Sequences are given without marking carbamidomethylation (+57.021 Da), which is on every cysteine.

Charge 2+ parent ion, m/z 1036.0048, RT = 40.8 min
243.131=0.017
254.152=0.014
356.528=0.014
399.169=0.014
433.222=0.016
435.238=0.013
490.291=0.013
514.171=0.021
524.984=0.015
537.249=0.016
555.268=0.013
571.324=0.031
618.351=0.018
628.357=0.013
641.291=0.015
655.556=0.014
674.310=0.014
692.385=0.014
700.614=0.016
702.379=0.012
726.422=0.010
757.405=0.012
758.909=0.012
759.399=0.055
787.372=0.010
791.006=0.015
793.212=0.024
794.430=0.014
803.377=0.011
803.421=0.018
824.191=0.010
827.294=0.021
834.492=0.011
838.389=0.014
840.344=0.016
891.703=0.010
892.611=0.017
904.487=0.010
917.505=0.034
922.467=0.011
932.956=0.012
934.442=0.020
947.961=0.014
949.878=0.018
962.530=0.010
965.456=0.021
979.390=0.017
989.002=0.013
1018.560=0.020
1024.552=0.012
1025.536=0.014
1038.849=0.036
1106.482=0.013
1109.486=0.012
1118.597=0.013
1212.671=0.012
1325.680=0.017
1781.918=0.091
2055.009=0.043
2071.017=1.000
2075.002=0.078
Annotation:
962.530: y9
838.389: b7
1109.486: b10 +DGV
2071.017: prec
Putative peptide: [Gln->pyro-Glu]-QLQSDPWDGVEAKYPVGAK
Conf.: low
Runners-up: n/a
Precursor neutral mass: 2069.995 Da

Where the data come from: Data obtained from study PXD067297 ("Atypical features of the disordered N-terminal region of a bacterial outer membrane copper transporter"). The biological source of the sample is Caulobacter vibrioides NA1000. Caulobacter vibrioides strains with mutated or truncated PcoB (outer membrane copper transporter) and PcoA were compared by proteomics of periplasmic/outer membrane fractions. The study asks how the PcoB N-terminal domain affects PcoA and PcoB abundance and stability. Sample details: strain: NA1000; medium: PYE. Digested with trypsin. Measured on timsTOF Pro.